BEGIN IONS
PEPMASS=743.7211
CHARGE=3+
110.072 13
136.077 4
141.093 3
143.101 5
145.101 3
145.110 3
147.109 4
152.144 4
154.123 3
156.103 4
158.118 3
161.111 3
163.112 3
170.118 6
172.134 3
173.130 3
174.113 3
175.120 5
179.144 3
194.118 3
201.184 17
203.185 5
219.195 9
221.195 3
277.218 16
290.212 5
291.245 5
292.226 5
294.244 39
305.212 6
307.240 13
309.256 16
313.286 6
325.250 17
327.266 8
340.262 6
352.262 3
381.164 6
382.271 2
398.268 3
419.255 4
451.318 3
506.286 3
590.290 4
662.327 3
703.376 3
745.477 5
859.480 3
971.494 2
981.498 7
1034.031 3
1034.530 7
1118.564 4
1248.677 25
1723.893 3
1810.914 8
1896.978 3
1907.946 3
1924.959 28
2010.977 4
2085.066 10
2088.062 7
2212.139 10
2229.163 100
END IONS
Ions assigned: {"175.120": "y1 +R", "590.290": "y6", "703.376": "y7 +I", "859.480": "y8 +R", "1248.677": "y11 +IFE", "1723.893": "y15", "1810.914": "y16 +S", "419.255": "b1 +(+304.21)-N", "506.286": "b2 +S", "981.498": "b6", "1896.978": "b14", "971.494": "y9-NH3", "1118.564": "y10-NH3", "2229.163": "p", "305.212": "tag ion"}
Likeliest peptide: (+304.21)-NSFVNDIFERIAGEASR [fairly confident]
Calculated mass: 2228.1492 Da; Precursor neutral mass: 2228.141 Da; Residues whose order the peaks leave open: F3-D6, I7-E9, A12-E14, A15-S16

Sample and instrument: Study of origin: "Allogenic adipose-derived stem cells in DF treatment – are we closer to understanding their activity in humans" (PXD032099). The sample derives from Homo sapiens. Sample conditions: material: wound scraping; clinical group: neuropathic diabetic foot ulcer. The peptides result from digestion with trypsin. Tandem mass spectra were obtained on Q Exactive. Charge deconvolution was applied to those fragments whose charge was readable.